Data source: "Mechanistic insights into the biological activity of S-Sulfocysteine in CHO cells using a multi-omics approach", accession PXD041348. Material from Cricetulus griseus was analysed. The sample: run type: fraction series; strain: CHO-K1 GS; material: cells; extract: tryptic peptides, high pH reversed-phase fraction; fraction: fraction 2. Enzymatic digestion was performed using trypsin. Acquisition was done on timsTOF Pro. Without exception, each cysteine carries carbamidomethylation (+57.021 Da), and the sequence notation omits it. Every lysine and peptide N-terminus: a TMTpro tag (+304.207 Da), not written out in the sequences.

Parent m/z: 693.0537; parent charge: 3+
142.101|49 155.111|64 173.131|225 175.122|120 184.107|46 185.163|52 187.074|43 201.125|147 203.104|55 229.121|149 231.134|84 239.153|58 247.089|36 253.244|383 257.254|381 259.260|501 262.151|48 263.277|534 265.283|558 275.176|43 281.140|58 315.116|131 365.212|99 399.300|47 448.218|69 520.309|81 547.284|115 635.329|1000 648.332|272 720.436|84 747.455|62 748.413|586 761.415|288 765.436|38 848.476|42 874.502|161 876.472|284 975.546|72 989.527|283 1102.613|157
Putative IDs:
1) SQDLQVIDLLTVGESR (confidence 99%)
Elemental formula: C83[13C]7H154N22[15N]2O31; Calculated mass: 2076.1387 Da; Error: +0.3 ppm; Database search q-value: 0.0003; Source protein: Thrombospondin-3 (Thbs3, G3HC49); Position in protein: 22-37; Precursor neutral mass: 2076.139 Da; Cleavage: one end was not made by the enzyme; Residues whose order the peaks leave open: S1-Q2, G13-E14
Fragment matches:
635.329 b(3)+
748.413 b(4)+
761.415 y(7)+
876.472 b(5)+
989.527 y(9)+
648.332 y(6)+
874.502 y(8)+
1102.613 y(10)+
201.125 internal TV
175.122 y(1)+
547.284 y(5)+
520.309 b(2)+
975.546 b(6)+
448.218 y(4)+
262.151 y(2)+
848.476 a(5)+